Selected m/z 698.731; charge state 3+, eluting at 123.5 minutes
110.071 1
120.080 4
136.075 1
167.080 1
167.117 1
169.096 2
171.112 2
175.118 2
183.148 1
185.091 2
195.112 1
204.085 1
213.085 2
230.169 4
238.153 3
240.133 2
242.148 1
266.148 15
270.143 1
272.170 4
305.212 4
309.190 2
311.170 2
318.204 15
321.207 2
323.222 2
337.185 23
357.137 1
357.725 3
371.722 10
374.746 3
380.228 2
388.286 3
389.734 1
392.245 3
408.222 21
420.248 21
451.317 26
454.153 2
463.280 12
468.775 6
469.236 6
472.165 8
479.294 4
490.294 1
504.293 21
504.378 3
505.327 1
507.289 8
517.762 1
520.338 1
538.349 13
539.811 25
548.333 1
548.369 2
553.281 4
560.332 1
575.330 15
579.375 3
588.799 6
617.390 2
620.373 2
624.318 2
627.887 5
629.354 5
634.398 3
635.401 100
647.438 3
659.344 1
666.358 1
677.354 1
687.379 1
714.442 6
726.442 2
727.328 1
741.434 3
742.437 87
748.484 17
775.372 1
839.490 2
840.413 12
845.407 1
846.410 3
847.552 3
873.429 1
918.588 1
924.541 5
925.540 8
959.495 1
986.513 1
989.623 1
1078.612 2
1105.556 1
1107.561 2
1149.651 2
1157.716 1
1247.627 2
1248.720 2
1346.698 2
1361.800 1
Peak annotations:
451.317  y1 +K[+304.2071]
538.349  y2 +S
635.401  y3 +P
318.204  y3^2
748.484  y4 +L
374.746  y4^2
847.552  y5 +V
918.588  y6 +A
989.623  y7 +A
1157.716  y9 +PA
627.887  y10^2 +P
392.245  b1 +[+304.2071]-S
463.280  b2 +A
560.332  b3 +P
727.328  b4 +S[+79.9663]
840.413  b5 +L
1105.556  b8 +PPA
1247.627  b10 +AA
1346.698  b11 +V
520.338  y2-H2O
617.390  y3-H2O
629.354  b4-H3PO4
742.437  b5-H3PO4
839.490  b6-H3PO4
1078.612  b9-H3PO4
1149.651  b10-H3PO4
1248.720  b11-H3PO4
1361.800  b12-H3PO4
167.080  internal PS-H2O
167.117  internal PP-CO
169.096  internal AP
171.112  internal AV
185.091  internal PS
195.112  internal PP
240.133  internal PAA
242.148  internal AAV
266.148  internal PPA
311.170  internal PAAA
337.185  internal PPAA
408.222  internal PPAAA
507.289  internal PPAAAV
305.212  tag ion
Top candidate: [+304.2071]-SAPS[+79.9663]LPPAAAVLPSK[+304.2071]
Est. probability: 99%
PTMs: a TMTpro tag on the N-terminus, phosphorylation on S4 and a TMTpro tag on K15
Formula: C80[13C]14H159N18[15N]4O28P
Theoretical neutral mass: 2093.1783 Da
Share of listed intensity explained: 64%
Specificity: one end was not made by the enzyme

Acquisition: Experimental condition: fraction: 6. The peptides come from proteins digested with trypsin. Fragmentation type: HCD.